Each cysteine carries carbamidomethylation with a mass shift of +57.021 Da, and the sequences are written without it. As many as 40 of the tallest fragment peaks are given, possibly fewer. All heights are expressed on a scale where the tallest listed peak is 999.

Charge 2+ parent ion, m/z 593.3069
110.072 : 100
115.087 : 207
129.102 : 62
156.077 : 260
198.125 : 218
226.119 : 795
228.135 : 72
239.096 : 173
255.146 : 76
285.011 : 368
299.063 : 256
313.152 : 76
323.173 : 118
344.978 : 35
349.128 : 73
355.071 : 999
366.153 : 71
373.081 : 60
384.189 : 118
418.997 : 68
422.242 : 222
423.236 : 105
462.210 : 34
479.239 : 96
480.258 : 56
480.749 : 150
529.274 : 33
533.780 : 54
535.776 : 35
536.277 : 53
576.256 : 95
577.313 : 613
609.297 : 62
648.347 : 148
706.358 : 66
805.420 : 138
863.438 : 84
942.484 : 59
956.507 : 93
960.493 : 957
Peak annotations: 156.077: y1, 255.146: y2, 423.236: y4, 480.258: y5, 577.313: y6, 648.347: y7, 863.438: y9, 960.493: y10, 480.749: y10^2, 226.119: b2, 323.173: b3, 609.297: b6, 706.358: b7, 942.484: y10-H2O, 535.776: y11-H2O^2, 198.125: a2, 313.152: int QPS, 384.189: int PSQA, 422.242: int PGPAV, 110.072: Imm-H
Putative peptide: PQPSQAPGPAVH
Confidence in the match: 0.99
Mods: none
Monoisotopic mass: 1184.5938 Da
Matched intensity: 59%
Bond coverage: 8 of 11
Source protein: RalBP1-associated Eps domain-containing protein 1 (REPS1, Q96D71)
Organism: Homo sapiens
Measured neutral mass: 1184.599 Da

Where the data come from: organism=Homo sapiens. Peptides were fragmented with HCD.